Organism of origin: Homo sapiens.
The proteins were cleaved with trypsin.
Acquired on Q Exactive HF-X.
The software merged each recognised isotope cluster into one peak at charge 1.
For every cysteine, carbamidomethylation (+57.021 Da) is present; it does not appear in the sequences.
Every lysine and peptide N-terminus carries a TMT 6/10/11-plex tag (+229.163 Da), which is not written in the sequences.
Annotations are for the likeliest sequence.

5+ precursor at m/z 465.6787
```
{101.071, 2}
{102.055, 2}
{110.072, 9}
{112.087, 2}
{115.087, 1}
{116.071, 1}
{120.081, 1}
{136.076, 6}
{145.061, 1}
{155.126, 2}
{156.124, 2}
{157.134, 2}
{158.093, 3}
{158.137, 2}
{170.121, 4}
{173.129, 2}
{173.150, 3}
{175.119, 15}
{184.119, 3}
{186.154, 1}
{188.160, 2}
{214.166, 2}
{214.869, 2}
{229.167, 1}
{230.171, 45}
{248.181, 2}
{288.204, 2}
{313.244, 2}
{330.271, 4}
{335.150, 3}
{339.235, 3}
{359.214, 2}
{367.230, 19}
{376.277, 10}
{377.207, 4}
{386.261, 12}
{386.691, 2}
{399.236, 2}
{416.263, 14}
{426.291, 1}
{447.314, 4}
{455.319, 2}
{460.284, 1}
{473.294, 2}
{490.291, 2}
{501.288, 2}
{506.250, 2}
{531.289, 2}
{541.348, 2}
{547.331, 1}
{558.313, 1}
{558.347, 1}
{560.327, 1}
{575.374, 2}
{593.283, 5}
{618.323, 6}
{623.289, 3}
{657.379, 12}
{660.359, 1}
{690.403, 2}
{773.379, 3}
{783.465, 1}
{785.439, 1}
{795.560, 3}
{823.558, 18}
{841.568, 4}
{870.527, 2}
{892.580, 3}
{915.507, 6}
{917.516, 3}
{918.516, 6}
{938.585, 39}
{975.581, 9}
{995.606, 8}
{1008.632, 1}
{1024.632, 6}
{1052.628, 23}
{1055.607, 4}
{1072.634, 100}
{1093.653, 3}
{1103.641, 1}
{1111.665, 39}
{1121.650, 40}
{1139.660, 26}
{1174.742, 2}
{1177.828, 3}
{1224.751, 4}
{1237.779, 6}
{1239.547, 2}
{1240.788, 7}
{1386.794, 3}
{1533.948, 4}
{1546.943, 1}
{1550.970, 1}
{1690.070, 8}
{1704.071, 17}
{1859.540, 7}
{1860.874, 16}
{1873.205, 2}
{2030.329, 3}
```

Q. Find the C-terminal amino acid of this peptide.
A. R = arginine.

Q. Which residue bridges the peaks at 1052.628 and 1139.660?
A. With a residue mass of 87.032, serine (S) matches the gap of 87.032.

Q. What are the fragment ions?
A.
| m/z | ion |
|---|---|
| 175.119 | y1 |
| 288.204 | y2 |
| 416.263 | y3 |
| 531.289 | y4 |
| 618.323 | y5 |
| 975.581 | y6 |
| 1072.634 | y7 |
| 1386.794 | y11 |
| 367.230 | b1 |
| 184.119 | b1^2 |
| 823.558 | b3 |
| 938.585 | b4 |
| 995.606 | b5 |
| 1052.628 | b6 |
| 1139.660 | b7 |
| 158.093 | y1-NH3 |
| 399.236 | y3-NH3 |
| 1055.607 | y7-NH3 |
| 1121.650 | b7-H2O |
| 339.235 | a1 |
| 795.560 | a3 |
| 1024.632 | a6 |
| 1111.665 | a7 |
| 145.061 | internal-GS |
| 455.319 | internal-PK |
| 473.294 | internal-KN[Deamidated] |
| 560.327 | internal-KSD |
| 657.379 | internal-PKSD |
| 785.439 | internal-PKSDQ |
| 101.071 | immonium Q |
| 110.072 | immonium H |
| 112.087 | immonium R-NH3 |
| 230.171 | intact tag |

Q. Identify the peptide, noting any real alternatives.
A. HVKN[Deamidated]GGSIPKSDQLR (confidence 0.99)

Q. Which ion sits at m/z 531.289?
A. It is y4 at m/z 531.289: the last 4 residues (DQLR), charge 1+.

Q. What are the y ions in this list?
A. y1, y2, y3, y4, y5, y6, y7 and y11.

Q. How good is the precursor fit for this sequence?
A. Calculation gives m/z 465.6789, hence an error of -0.4 ppm.

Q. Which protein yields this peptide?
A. CGG triplet repeat-binding protein 1 (CGGBP1, Q9UFW8), residues 133 to 147.